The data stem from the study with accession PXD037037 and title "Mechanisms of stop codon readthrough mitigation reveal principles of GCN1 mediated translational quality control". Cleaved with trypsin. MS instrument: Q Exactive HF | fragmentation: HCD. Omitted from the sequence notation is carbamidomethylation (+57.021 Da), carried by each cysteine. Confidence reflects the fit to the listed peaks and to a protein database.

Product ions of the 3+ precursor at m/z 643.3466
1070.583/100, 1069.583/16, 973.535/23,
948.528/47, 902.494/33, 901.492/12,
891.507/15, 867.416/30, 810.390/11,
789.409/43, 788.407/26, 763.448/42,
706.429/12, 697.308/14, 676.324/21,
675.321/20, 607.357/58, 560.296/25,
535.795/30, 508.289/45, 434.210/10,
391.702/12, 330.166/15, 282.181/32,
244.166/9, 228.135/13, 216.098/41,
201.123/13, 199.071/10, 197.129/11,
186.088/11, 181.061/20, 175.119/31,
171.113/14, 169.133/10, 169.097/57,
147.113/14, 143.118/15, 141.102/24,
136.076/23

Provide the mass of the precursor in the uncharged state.
1927.018 Da, where the mass equals 3 times (m/z − 1.00728).

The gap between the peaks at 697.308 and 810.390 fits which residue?
Gap: 113.082 | Match: leucine or isoleucine (L/I) | Residue mass: 113.084

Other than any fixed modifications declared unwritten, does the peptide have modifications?
Yes, list oxidation on M3.

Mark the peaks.
Y immonium at 136.076; a2 at 143.118; b2 at 171.113; y1 at 175.119; internal GGA at 186.088; internal GIG at 228.135; b8^2 at 434.210; y4 at 508.289; y5 at 607.357; b6 at 697.308; y6 at 706.429; y7 at 763.448; b7 at 810.390; b8 at 867.416; y9 at 891.507; y10 at 948.528

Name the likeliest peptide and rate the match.
VAM[+15.9949]QHNIGIGGAGVVGLYR
Match confidence: firm

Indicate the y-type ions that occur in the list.
y1, y4, y5, y6, y7, y9 and y10.

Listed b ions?
b2, b6, b7 and b8.

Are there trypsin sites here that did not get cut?
There are none.

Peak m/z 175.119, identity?
m/z 175.119 represents y1, namely the last residue (R), charge 1+.